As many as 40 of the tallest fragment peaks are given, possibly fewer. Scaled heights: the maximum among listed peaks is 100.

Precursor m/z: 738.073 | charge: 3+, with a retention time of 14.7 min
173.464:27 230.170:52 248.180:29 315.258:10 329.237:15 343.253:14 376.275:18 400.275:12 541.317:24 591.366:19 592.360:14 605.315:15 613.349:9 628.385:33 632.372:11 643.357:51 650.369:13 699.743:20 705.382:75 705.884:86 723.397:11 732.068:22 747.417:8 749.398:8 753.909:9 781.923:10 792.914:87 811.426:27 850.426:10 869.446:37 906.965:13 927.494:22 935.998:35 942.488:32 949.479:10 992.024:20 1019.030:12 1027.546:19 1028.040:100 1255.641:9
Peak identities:
whole tag: 230.17
b1: 329.24
y1: 376.28
b2: 400.28
y3: 591.37
b4: 628.39
y7^2+: 632.37
p-H2O^3+: 732.07
y9^2+: 749.40
b10^2+: 753.91
y10^2+: 792.91
b11^2+: 811.43
y11^2+: 850.43
y12^2+: 906.97
y13^2+: 942.49
b7: 949.48
Proposed peptide: [TMT6plex]-VAIDSPDK[TMT6plex]AEDNTK[TMT6plex] with a sodium ion in place of a proton (+21.982 Da) (unlocalised)
Assignment confidence: highly likely, 90%
Lower-ranked matches: none in contention
From protein: RRM domain-containing protein (CTHT_0034440, G0S6C7)
Position in protein: 329-342
Protein's organism: Chaetomium thermophilum
Neutral mass: 2211.197 Da

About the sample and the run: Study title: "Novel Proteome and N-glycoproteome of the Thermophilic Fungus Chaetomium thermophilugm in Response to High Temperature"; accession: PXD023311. Sampled organism(s): Thermochaetoides thermophila. Conditions of this sample: strain: CGMCC 3.17990; material: mycelium; medium: CCM medium; time: 3 days growth; temperature: 30, 50 and 55 °C mixed in one TMT set; fraction: 8. Digest: trypsin. The peptide ions were fragmented by HCD; the mass spectrometer was Q Exactive Plus.